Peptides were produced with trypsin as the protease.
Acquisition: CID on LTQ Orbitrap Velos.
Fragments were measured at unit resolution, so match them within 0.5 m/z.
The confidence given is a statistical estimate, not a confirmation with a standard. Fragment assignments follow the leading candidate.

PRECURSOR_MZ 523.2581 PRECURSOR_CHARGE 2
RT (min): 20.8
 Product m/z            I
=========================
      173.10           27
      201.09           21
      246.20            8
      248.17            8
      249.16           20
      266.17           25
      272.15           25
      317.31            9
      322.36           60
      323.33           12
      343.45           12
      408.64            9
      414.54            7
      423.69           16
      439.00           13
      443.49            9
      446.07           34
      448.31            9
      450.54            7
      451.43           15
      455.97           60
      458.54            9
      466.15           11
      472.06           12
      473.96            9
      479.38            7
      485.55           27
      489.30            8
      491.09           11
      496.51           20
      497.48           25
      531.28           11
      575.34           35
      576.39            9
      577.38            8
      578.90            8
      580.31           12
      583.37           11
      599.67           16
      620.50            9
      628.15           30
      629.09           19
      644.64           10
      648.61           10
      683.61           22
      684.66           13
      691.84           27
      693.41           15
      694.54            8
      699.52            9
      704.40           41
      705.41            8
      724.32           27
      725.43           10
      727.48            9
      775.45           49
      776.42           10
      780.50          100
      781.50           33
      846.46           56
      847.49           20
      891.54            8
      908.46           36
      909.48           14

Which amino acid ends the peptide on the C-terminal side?
Arginine (R)

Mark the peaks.
780.50 → y_6+
322.36 → y_2+
908.46 → y_7+
781.50 → y_6+ iso1
724.32 → b_6+
266.17 → b_2+
249.16 → b_2-NH3+
693.41 → y_5+
909.48 → y_7+ iso1
580.31 → y_4+
725.43 → b_6+ iso1
448.31 → b_4-H2O+
694.54 → y_5+ iso1
248.17 → b_2-H2O+
891.54 → y_7-NH3+

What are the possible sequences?
#1 HQSIEEFR (99%)

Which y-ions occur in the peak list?
y2, y4, y5, y6 and y7.